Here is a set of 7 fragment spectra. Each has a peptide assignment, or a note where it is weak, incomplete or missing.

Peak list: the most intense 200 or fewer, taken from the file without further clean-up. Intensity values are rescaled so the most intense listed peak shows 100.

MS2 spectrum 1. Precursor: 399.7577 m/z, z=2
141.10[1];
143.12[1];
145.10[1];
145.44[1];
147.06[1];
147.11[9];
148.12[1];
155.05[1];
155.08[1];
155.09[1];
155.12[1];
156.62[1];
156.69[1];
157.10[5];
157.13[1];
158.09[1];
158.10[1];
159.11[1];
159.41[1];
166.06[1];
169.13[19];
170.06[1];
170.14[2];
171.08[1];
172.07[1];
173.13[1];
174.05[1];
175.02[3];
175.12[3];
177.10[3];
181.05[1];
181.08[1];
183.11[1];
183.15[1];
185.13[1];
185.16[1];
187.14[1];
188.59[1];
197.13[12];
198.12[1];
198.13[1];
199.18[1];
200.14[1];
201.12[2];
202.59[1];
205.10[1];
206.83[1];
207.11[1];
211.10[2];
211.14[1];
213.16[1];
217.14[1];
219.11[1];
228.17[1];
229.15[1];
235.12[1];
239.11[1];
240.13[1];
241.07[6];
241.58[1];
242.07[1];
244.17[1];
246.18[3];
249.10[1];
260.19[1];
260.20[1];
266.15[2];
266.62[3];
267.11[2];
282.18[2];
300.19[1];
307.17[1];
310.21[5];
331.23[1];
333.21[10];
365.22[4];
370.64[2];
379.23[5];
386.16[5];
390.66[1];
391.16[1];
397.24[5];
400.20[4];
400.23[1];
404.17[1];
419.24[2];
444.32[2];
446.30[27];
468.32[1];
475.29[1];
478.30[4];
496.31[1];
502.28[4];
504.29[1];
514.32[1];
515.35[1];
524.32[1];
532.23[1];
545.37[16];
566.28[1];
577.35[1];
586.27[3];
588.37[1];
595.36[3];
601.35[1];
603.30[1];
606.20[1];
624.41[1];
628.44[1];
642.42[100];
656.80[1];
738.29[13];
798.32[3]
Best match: GVPVISVK
How sure: 95%
Bond coverage: 6 of 7 | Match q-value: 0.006 | Protein: Scaffold attachment factor B1 (Safb, D3YXK2)
Annotated peaks: y1+ (147.11); y2+ (246.18); y3+ (333.21); y4+ (446.30); y5+ (545.37); y6+ (642.42); b2+ (157.10); y2-H2O+ (228.17); y2-NH3+ (229.15); y6-H2O+ (624.41); VP-CO internal (169.13); IS-CO internal (173.13); IS-H2O internal (183.11); VI-CO internal (185.16); VP internal (197.13); IS internal (201.12); VI internal (213.16); VIS-H2O internal (282.18); VIS internal (300.19); PVI internal (310.21); PVIS internal (397.24); PVISV internal (496.31); y1+ isotope (148.12); b2+ isotope (158.10); VP-CO internal isotope (170.14); VP internal isotope (198.13)

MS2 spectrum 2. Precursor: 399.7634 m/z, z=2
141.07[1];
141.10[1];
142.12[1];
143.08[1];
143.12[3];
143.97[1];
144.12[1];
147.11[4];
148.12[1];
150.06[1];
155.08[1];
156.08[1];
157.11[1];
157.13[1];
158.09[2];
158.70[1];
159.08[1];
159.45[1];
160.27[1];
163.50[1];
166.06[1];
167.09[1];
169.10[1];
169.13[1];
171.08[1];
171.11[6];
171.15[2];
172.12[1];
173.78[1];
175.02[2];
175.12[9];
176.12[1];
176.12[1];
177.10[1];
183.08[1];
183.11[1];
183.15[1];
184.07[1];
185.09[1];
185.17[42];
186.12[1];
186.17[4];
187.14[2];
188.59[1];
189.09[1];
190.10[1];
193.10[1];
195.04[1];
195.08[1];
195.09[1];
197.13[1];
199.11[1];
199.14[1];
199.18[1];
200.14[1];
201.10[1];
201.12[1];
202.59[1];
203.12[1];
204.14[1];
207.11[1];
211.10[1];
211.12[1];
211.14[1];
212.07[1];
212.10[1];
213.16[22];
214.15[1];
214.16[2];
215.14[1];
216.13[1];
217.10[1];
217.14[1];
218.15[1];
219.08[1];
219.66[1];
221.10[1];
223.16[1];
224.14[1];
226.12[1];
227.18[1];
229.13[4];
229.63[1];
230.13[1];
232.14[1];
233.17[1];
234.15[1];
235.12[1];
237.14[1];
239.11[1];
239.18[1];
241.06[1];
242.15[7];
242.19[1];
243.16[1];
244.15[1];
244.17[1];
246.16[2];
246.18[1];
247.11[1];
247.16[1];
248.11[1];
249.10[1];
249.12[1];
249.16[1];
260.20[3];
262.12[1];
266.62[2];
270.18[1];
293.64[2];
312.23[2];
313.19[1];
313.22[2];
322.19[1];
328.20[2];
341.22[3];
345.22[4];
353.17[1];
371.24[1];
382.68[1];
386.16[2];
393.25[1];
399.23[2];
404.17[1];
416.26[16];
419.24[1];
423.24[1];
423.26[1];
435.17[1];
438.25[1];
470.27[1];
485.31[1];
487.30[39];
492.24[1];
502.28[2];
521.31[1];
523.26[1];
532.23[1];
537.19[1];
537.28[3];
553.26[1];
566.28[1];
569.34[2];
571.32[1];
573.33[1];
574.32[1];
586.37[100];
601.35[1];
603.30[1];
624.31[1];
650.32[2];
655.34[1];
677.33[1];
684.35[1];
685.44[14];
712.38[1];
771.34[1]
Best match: IVVAAVAR
How sure: 98%
Bond coverage: 7 of 7 | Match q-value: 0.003 | Protein: tRNA (guanine(27)-N(2))-dimethyltransferase (Trmt1l, A2RSY6)
Annotated peaks: y1+ (175.12); y2+ (246.16); y3+ (345.22); y4+ (416.26); y5+ (487.30); y5++ (244.15); y6+ (586.37); y7+ (685.44); b2+ (213.16); b3+ (312.23); y1-H2O+ (157.11); y1-NH3+ (158.09); y2-NH3+ (229.13); y3-NH3+ (328.20); y5-NH3+ (470.27); y6-NH3+ (569.34); a2+ (185.17); AA internal (143.08); VA-CO internal (143.12); VA internal (171.11); VV-CO internal (171.15); VV internal (199.14); VAA internal (242.15); VVA internal (270.18); AAVA internal (313.19); VVAA internal (341.22); VA-CO internal isotope (144.12); VA internal isotope (172.12); y1+ isotope (176.12); a2+ isotope (186.17); b2+ isotope (214.16); y2-NH3+ isotope (230.13); VAA internal isotope (243.16); y2+ isotope (247.16)

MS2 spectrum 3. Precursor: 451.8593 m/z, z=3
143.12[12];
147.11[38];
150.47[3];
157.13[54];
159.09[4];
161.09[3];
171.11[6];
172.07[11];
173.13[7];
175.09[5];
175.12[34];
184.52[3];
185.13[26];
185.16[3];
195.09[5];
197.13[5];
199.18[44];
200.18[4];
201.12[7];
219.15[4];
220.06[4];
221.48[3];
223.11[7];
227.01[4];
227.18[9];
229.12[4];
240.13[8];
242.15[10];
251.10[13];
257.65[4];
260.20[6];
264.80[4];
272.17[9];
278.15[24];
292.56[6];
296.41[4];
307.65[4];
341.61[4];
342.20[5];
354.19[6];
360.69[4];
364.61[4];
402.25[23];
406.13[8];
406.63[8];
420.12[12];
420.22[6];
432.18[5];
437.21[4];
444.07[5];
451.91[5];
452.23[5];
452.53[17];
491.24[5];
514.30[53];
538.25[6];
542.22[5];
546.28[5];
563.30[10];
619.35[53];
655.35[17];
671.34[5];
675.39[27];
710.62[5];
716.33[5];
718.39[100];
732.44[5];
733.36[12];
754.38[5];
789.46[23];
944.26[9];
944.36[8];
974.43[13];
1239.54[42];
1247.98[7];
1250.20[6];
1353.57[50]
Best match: none found

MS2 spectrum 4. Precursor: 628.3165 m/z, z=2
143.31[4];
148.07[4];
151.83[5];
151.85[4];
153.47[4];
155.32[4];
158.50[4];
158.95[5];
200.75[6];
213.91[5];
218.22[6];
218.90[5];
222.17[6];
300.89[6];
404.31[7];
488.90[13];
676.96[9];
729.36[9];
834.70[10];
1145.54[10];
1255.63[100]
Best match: KQLEETQHDK
How sure: 40%
Alternative assignments: something else (60%)
Annotated peaks: b6+ (729.36); precursor+ (1255.63)

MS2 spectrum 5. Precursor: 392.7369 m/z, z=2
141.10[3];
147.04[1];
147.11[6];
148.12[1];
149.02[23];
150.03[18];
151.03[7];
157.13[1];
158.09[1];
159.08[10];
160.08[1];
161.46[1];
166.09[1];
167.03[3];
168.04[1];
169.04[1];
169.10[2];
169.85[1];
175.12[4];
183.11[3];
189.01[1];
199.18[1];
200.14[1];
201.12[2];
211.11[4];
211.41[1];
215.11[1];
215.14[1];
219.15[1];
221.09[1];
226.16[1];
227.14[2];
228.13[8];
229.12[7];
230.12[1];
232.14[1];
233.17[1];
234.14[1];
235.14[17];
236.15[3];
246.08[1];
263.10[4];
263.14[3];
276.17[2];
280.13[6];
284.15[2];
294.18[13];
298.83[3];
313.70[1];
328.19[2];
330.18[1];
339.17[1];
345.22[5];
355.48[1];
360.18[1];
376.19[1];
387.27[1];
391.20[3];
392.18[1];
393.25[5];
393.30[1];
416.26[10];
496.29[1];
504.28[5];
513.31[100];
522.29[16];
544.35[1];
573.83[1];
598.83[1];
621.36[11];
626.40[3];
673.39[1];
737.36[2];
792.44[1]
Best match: SALPALGR
How sure: 85%
Alternative assignments: something else (15%)
Bond coverage: 6 of 7 | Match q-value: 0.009 | Protein: RNA cytidine acetyltransferase (Nat10, Q8K224)
Annotated peaks: y1+ (175.12); y2+ (232.14); y3+ (345.22); y4+ (416.26); y5+ (513.31); y6+ (626.40); y6++ (313.70); b2+ (159.08); y1-NH3+ (158.09); y2-NH3+ (215.11); y5-NH3+ (496.29); PA-CO internal (141.10); PA internal (169.10); b2+ isotope (160.08)

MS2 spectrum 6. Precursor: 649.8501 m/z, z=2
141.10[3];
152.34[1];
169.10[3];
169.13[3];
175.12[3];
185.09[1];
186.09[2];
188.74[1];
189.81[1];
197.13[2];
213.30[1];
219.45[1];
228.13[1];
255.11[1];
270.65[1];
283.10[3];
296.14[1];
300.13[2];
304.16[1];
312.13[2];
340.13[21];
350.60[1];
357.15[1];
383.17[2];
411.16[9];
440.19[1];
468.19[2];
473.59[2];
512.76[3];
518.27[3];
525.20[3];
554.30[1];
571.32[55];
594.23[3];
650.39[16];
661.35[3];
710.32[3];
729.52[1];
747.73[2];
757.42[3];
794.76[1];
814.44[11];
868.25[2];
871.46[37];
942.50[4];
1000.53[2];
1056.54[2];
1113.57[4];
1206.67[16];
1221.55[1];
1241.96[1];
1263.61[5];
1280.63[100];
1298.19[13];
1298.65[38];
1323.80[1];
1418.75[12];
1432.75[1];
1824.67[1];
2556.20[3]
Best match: no peptide assigned

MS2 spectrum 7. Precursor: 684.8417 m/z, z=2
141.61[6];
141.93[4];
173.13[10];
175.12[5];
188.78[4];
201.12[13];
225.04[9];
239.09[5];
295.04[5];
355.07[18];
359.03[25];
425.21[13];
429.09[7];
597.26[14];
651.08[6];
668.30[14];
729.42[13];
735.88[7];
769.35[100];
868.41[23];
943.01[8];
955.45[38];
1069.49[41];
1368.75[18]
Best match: no confident match

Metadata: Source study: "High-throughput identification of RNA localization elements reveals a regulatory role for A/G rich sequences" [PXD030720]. Source species: Mus musculus. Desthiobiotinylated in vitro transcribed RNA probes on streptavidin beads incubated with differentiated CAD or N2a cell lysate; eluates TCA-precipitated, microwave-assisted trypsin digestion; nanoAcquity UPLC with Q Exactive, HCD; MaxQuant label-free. enzyme=trypsin. Measurements were performed with Q Exactive HF as the instrument. Charge deconvolution was applied to those fragments whose charge was readable.